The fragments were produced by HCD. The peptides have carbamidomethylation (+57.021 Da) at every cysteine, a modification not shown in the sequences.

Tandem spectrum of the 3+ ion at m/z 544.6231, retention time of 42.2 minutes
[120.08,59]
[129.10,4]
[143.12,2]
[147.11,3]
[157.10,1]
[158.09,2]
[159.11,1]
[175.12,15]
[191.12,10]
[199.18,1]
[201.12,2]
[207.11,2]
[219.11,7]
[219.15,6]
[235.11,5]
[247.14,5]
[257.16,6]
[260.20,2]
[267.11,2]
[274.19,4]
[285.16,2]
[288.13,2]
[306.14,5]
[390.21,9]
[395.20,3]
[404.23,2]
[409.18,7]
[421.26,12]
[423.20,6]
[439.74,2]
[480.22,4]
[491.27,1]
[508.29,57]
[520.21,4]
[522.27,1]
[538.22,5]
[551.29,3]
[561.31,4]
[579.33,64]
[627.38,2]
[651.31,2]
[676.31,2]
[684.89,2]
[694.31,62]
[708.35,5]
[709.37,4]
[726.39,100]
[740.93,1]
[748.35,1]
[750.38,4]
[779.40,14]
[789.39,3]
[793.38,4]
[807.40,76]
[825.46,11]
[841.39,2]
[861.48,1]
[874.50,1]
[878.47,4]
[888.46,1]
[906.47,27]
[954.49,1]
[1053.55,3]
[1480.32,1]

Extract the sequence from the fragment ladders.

Precursor m/z 544.6231 at 3+ works out to 1630.847 Da neutral mass.

y ladder, read from the C-terminal end, beginning with water plus a proton (19.018):
y1 175.12: +156.10 = R
y2 274.19: +99.07 = V
y3 421.26: +147.07 = F
y4 508.29: +87.03 = S
y5 579.33: +71.04 = A
y6 726.39: +147.06 = F
y7 825.46: +99.07 = V
Step from the final y ion to the whole peptide (MH+): 806.39 = an unresolved gap

We read the b series from the N-terminus, starting from a proton (1.007):
b? 157.10: +156.09 = a gap that could be R, or G + V
b? 423.20: +266.10 = a gap that could be E + H
b? 480.22: +57.02 = G
b? 694.31: +214.09 = a gap that could be D + V
b? 807.40: +113.09 = L/I
b? 906.47: +99.07 = V

These singly charged ions give only part of the sequence: {156.09}{266.10}G{214.09}LVFASFVR. L stands for leucine or isoleucine, which have the same mass.

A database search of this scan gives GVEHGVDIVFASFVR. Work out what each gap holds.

GV weighs 156.090, for the gap of 156.09.
EH weighs 266.102, for the gap of 266.10.
VD weighs 214.095, for the gap of 214.09.
Calculated mass 1630.847 Da; observed 1630.847 Da.

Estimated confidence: 99%
Peak identities:
y6	726.39
b8	807.40
y5	579.33
b7	694.31
Imm-F	120.08
y4	508.29
b9	906.47
y1	175.12
y14-NH3++	779.40
y3	421.26
y7	825.46
int. FA-CO	191.12
int. HGVD	409.18
int. FA	219.11
b4	423.20
y2-NH3	257.16
int. VF-CO	219.15
int. VF	247.14
int. SF	235.11
int. FAS	306.14
y2	274.19
a9	878.47
y6-NH3	709.37
y5-H2O	561.31
b5	480.22
a2	129.10
a4	395.20
b8-H2O	789.39
y1-NH3	158.09
int. EH	267.11
b7-H2O	676.31
int. SF-CO	207.11
y3-NH3	404.23
int. FAS-H2O	288.13
y4-NH3	491.27
b9-H2O	888.46
b2	157.10